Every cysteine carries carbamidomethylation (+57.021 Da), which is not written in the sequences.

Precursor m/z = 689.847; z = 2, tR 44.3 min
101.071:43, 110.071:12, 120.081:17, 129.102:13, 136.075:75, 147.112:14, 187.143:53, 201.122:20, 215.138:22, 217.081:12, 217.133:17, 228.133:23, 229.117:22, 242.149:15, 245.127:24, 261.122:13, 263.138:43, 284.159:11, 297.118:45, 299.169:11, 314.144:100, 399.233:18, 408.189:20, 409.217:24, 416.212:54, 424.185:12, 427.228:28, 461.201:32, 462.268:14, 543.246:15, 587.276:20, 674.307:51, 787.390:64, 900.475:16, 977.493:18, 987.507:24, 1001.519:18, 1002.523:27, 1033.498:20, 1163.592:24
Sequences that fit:
- LDYSIISGNPGDK - 0.99
Molecular formula: C60H95N15O22
Calculated mass: 1377.6776 Da
Bonds covered: 8 of 12
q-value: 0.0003
Precursor neutral mass: 1377.679 Da
Residues the ladder does not order: L1-D2, G8-N9, P10-D12
Assignments:
147.112  y(1) +K
416.212  y(4) +PGD
587.276  y(6) +GN
674.307  y(7) +S
787.390  y(8) +I
900.475  y(9) +I
987.507  y(10) +S
229.117  b(2) +LD
129.102  y(1)-H2O
461.201  b(4)-H2O
201.122  a(2)
136.075  immonium Y

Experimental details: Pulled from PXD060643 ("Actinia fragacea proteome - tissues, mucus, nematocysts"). The sample under study is from Actinia fragacea. The sample: extract: SDT buffer protein extract, trypsin digest. Protease for the digest: trypsin. For these measurements the instrument was Q Exactive HF.